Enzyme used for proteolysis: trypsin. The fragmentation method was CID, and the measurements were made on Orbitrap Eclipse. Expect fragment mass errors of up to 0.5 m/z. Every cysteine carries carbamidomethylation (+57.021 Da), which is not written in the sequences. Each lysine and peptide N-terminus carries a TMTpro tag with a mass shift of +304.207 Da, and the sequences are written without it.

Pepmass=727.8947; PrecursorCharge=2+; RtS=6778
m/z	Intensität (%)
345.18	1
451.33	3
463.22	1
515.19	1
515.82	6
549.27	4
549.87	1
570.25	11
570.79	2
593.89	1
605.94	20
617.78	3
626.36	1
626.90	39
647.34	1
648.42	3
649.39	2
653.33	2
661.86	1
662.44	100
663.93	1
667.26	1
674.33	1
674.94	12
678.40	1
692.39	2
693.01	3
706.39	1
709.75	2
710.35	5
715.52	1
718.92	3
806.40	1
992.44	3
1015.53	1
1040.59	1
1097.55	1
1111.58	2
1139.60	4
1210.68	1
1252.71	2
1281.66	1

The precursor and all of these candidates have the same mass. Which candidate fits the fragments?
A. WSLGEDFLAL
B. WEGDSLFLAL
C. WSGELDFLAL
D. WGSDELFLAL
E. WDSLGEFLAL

The answer is E, WDSLGEFLAL. Looking at matched b and y ions, we get 4 for A, 4 for B, 4 for C, 4 for D and 8 for E.

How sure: almost certain
Explained peaks: {"b2": 605.94, "p-H2O^2": 718.92, "b6": 992.44, "a7": 1111.58, "b7": 1139.60}